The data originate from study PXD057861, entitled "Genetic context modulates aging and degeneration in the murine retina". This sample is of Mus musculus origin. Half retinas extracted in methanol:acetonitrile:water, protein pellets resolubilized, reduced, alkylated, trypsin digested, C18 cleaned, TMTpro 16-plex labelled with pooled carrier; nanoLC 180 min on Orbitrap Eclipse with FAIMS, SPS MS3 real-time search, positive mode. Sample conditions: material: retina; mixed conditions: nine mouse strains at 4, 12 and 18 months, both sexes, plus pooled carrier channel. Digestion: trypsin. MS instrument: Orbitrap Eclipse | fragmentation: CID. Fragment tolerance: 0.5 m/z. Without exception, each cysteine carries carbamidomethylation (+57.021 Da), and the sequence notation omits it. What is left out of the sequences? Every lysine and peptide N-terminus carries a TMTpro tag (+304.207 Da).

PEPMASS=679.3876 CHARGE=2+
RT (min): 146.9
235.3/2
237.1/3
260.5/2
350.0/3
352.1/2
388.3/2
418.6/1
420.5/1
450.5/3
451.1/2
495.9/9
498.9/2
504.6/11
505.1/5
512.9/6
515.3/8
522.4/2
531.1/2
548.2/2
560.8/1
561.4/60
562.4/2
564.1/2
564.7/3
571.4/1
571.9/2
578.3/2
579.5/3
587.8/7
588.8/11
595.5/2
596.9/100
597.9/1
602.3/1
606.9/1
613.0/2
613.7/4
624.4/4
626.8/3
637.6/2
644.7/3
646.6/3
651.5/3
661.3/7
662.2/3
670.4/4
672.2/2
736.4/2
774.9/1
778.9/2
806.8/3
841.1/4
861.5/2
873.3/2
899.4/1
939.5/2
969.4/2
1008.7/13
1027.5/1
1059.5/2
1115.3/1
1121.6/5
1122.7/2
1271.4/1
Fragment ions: 1008.7 b6; 1121.6 b7; 670.4 precursor-H2O++; 237.1 y2; 646.6 b3; 1122.7 b7 iso1; 861.5 b5
Peptide matches:
#1 LIDQSFLAF, strong, 90%
PTMs: only the fixed ones | Molecular formula: C59[13C]7H101N11[15N]2O17 | Precursor error: -0.5 ppm | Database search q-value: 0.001